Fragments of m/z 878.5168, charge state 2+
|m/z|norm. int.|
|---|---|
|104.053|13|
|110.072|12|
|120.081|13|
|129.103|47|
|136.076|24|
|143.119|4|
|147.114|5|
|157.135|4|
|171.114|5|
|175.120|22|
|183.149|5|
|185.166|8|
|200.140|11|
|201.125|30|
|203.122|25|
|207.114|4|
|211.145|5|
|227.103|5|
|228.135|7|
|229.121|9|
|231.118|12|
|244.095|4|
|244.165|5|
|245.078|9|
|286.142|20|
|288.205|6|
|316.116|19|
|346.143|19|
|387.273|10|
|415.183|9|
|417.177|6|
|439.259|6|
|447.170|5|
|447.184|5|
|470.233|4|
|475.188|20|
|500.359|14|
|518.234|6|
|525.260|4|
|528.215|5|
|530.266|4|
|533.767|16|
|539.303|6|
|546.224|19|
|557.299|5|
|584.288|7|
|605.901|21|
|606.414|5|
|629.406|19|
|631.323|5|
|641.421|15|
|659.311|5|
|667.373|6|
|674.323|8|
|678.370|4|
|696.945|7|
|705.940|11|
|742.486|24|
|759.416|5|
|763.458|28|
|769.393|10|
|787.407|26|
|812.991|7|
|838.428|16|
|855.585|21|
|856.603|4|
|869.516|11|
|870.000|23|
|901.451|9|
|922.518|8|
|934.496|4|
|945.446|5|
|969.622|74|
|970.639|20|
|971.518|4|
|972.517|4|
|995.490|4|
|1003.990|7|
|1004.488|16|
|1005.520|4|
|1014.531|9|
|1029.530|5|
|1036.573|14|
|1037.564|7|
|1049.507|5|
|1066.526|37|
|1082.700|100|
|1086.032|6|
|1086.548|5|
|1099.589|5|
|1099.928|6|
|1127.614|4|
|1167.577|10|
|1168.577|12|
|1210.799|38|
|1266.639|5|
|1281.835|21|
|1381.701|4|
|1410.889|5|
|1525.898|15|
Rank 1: MVDEAKLNLIEIVLR
Chance of being right: 90%
Chemical formula: C78H138N20O23S
Error: +12.9 ppm
Intensity explained: 57%
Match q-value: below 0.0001
From protein: F420-non-reducing hydrogenase vhu subunit U (vhuU, P0C1V5)
Protein positions: 1-15
Protein's organism: Methanococcus maripaludis
Precursor neutral mass: 1755.019 Da
Identified fragments:
| m/z | ion |
|---|---|
| 104.053 | M immonium |
| 175.120 | y1 |
| 200.140 | internal AK |
| 203.122 | a2 |
| 228.135 | internal LN |
| 231.118 | b2 |
| 245.078 | internal DE |
| 288.205 | y2 |
| 316.116 | internal DEA |
| 346.143 | b3 |
| 387.273 | y3 |
| 415.183 | internal VDEA |
| 475.188 | b4 |
| 500.359 | y4 |
| 518.234 | a5 |
| 528.215 | b5-H2O |
| 546.224 | b5 |
| 605.901 | y10++ |
| 629.406 | y5 |
| 641.421 | y11++ |
| 674.323 | b6 |
| 696.945 | y12-H2O++ |
| 705.940 | y12++ |
| 742.486 | y6 |
| 759.416 | a7 |
| 763.458 | y13++ |
| 769.393 | b7-H2O |
| 787.407 | b7 |
| 812.991 | y14++ |
| 869.516 | p-H2O++ |
| 870.000 | p-NH3++ |
| 901.451 | b8 |
| 969.622 | y8 |
| 1014.531 | b9 |
| 1082.700 | y9 |
| 1127.614 | b10 |
| 1210.799 | y10 |
| 1281.835 | y11 |
| 1410.889 | y12 |
| 1525.898 | y13 |
Likely also present: DIGMLELAEKAGIKYPLIDVAVTPMGNGAGHAVR/4 at m/z 877.47, with b2 229.121, b3 286.142, b5 530.266, b6 659.311, y7 667.373, y9 838.428, y11 1066.526, y12 1167.577, y13 1266.639

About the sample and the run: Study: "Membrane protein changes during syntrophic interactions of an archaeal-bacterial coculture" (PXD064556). Species in the dataset: Nitratidesulfovibrio vulgaris str. Hildenborough and Methanococcus maripaludis S2. Conditions of this sample: material: whole cells; medium: CCMA medium, anaerobic, 37 °C; time: stationary phase. The peptides result from digestion with trypsin. Spectra were acquired by HCD fragmentation; the instrument was Orbitrap Exploris 480.